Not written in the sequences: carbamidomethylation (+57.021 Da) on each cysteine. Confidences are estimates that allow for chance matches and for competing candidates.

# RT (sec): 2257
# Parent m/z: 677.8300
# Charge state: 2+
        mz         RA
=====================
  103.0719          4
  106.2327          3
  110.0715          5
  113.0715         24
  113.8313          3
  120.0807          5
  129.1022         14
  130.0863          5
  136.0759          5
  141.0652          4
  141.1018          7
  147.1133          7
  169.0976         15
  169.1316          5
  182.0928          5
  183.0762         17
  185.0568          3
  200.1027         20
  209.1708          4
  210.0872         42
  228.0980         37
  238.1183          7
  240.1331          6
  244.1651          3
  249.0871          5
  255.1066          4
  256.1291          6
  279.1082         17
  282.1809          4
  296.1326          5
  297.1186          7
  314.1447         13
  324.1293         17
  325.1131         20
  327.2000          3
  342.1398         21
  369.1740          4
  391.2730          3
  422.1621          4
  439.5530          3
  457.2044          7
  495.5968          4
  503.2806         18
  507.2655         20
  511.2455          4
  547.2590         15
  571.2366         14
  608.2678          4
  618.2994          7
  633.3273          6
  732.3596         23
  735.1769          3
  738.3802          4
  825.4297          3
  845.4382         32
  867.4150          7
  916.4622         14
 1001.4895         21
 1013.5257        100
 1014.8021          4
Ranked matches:
1) [+26.0157]-NSNPALNDNLEK	very likely
Mods: an acetaldehyde adduct on the N-terminus; Monoisotopic mass: 1353.6525 Da; Mass error: -5.2 ppm; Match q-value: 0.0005; Protein: Chloride intracellular channel protein 1 (CLIC1, O00299); Position in protein: 120-131; Protein's organism: Homo sapiens; Stretches of unproven order: N9-E11
Explained peaks: 1013.5257 is y_9+, 210.0872 is b_2-H2O+, 228.0980 is b_2+, 845.4382 is y_7+, 113.0715 is a_1+, 732.3596 is y_6+, 342.1398 is b_3+, 200.1027 is a_2+, 507.2655 is y_9++, 325.1131 is b_3-NH3+, 503.2806 is y_4+, 324.1293 is b_3-H2O+, 169.0976 is int(PA), 129.1022 is y_1-H2O+, 916.4622 is y_8+, 314.1447 is a_3+, 618.2994 is y_5+, 141.1018 is int(PA-CO), 147.1133 is y_1+, 457.2044 is int(LNDN), 130.0863 is y_1-NH3+, 422.1621 is b_4-NH3+, 141.0652 is b_1+, 282.1809 is int(PAL)

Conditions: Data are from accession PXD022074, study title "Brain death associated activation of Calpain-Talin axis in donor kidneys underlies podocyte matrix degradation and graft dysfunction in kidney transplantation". The sample was sourced from Homo sapiens. Recorded for this sample: run type: fraction series; material: kidney cortex biopsy, pooled; fraction: gel slice 17. Proteins were cut into peptides with trypsin. Note that the instrument was Q Exactive HF.